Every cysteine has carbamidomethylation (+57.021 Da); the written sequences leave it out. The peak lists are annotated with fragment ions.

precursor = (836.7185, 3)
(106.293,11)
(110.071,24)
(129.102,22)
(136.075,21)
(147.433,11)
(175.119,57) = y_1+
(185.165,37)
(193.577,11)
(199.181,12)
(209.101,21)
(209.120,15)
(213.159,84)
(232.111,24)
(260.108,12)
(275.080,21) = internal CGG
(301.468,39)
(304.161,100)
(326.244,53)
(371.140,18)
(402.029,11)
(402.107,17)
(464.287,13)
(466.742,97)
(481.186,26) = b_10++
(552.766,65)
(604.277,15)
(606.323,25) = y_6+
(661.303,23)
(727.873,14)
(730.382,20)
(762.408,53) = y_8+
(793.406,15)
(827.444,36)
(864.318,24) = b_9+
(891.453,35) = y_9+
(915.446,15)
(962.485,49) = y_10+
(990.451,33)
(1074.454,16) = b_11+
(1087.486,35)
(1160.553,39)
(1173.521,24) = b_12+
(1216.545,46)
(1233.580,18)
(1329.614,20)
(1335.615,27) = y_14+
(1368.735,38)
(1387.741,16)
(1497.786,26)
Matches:
1) DSCKGDSGGPLVCGGVAEGVVTSGSR (confidence 90%)
Molecular formula: C99H166N32O40S2
Precursor mass error: -1.7 ppm
Explained intensity: 24%
Bonds covered: 9 of 25
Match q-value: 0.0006
Source protein: Complement factor D (CFD, P51779)
Organism: Sus scrofa
Measured neutral mass: 2507.134 Da
Order not shown by the fragments: D1-G9, C13-V16, G19-V20, V21-S25

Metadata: The analysed material came from Sus scrofa domesticus. Peptides were produced with trypsin as the protease. Fragmentation was carried out by HCD, with Q Exactive HF as the instrument.